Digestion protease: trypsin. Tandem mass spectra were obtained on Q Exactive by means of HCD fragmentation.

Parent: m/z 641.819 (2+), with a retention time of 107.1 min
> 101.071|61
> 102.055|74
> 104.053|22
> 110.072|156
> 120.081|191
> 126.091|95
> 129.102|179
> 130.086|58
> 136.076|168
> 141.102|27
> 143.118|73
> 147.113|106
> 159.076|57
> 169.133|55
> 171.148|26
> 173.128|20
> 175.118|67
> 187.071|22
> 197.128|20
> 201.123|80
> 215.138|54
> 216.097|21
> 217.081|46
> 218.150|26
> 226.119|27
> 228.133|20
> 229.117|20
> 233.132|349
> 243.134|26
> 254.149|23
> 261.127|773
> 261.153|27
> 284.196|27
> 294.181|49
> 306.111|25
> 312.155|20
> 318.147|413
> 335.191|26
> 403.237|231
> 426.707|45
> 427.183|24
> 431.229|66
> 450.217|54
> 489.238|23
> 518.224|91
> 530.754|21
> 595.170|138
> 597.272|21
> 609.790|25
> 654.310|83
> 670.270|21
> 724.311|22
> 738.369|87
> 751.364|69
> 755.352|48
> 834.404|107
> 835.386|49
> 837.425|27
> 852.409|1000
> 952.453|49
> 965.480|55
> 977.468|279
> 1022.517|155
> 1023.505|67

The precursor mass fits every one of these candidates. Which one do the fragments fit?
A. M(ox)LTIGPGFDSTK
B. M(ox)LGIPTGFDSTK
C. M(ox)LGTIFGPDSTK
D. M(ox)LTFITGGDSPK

The answer is B.

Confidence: confident
Fragment matches: y1 +K at 147.113, y3 +ST at 335.191, y4 +D at 450.217, y6 +GF at 654.310, y7 +T at 755.352, y8 +P at 852.409, y8(2+) at 426.707, y9 +I at 965.480, y10 +G at 1022.517, b2 +M(ox)L at 261.127, b3 +G at 318.147, b4 +I at 431.229, y1-H2O at 129.102, y1-NH3 at 130.086, y8-H2O at 834.404, y8-NH3 at 835.386, b2-CH4SO at 197.128, b3-CH4SO at 254.149, a2 at 233.132, a4 at 403.237, internal TG at 159.076, internal LGI at 284.196, internal PTGFD at 518.224, immonium M at 104.053, immonium F at 120.081